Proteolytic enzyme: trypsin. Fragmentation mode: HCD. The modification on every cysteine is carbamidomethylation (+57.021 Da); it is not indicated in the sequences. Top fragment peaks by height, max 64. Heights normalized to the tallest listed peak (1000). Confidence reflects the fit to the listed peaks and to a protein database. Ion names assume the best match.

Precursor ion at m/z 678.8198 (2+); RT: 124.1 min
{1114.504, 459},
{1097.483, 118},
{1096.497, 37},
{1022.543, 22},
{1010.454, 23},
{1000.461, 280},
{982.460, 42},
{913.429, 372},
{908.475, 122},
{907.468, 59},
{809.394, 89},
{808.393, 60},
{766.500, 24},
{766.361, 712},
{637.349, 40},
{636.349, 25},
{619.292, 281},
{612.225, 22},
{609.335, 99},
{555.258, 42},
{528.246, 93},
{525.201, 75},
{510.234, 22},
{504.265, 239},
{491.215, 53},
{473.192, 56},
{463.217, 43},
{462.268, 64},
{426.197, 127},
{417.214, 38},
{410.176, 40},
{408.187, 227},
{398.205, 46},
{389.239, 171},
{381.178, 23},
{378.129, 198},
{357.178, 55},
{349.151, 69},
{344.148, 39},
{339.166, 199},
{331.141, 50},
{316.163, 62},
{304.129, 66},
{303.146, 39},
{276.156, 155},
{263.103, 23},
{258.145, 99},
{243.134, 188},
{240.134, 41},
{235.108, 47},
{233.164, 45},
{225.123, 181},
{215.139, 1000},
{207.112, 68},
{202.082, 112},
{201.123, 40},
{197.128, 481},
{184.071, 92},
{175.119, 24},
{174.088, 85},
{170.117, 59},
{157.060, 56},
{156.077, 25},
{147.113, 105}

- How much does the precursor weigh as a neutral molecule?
  M = (m/z − 1.00728) × 2 = 1355.625 Da.

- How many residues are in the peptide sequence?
  11 residues long.

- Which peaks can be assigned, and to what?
  m/z 147.113: y1 +K
m/z 276.156: y2 +E
m/z 389.239: y3 +L
m/z 504.265: y4 +D
m/z 619.292: y5 +D
m/z 766.361: y6 +F
m/z 913.429: y7 +F
m/z 1000.461: y8 +S
m/z 1114.504: y9 +N
m/z 243.134: b2 +EI
m/z 357.178: b3 +N
m/z 258.145: y2-H2O
m/z 1096.497: y9-H2O
m/z 1097.483: y9-NH3
m/z 225.123: b2-H2O
m/z 339.166: b3-H2O
m/z 426.197: b4-H2O
m/z 215.139: a2
m/z 174.088: internal NS-CO
m/z 184.071: internal NS-H2O
m/z 202.082: internal NS
m/z 207.112: internal SF-CO
m/z 235.108: internal SF
m/z 263.103: internal FD
m/z 331.141: internal NSF-H2O
m/z 344.148: internal DDL
m/z 349.151: internal NSF
m/z 378.129: internal FDD
m/z 491.215: internal FDDL
m/z 525.201: internal FFDD

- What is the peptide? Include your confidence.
    EINSFFDDLEK: high